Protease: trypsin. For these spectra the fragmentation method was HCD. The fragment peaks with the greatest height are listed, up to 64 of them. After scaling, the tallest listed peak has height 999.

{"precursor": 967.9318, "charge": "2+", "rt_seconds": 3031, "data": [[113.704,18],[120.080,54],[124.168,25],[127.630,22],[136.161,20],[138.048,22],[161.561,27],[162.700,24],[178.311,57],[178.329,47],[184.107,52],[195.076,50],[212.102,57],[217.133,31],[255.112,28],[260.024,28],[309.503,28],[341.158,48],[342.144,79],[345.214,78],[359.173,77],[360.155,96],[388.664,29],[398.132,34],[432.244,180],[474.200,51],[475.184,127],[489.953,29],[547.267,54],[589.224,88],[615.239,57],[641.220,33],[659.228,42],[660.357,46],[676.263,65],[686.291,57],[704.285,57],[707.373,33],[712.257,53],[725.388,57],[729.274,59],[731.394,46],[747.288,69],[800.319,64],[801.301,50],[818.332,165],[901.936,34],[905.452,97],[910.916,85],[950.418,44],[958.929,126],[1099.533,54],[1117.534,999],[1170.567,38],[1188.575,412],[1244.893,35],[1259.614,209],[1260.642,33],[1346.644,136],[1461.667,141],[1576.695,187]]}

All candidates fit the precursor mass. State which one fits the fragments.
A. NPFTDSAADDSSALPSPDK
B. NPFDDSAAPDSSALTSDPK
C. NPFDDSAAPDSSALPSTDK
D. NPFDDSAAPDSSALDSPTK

NPFDDSAAPDSSALDSPTK, choice D.

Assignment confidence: almost certain, 99%
Peak labels: 120.08 (imm(F)), 184.11 (a2+), 195.08 (b2-NH3+), 212.10 (b2+), 341.16 (b3-H2O+), 342.14 (b3-NH3+), 345.21 (y3+), 359.17 (b3+), 360.16 (PFD internal), 432.24 (y4+), 474.20 (b4+), 475.18 (PFDD internal), 547.27 (y5+), 589.22 (b5+), 659.23 (b6-NH3+), 660.36 (y6+), 676.26 (b6+), 729.27 (b7-H2O+), 731.39 (y7+), 747.29 (b7+), 800.32 (b8-H2O+), 801.30 (b8-NH3+), 818.33 (b8+), 905.45 (y9+), 910.92 (y18++), 958.93 (precursor-H2O++), 1099.53 (y11-H2O+), 1117.53 (y11+), 1170.57 (y12-H2O+), 1188.58 (y12+), 1259.61 (y13+), 1346.64 (y14+), 1461.67 (y15+), 1576.70 (y16+)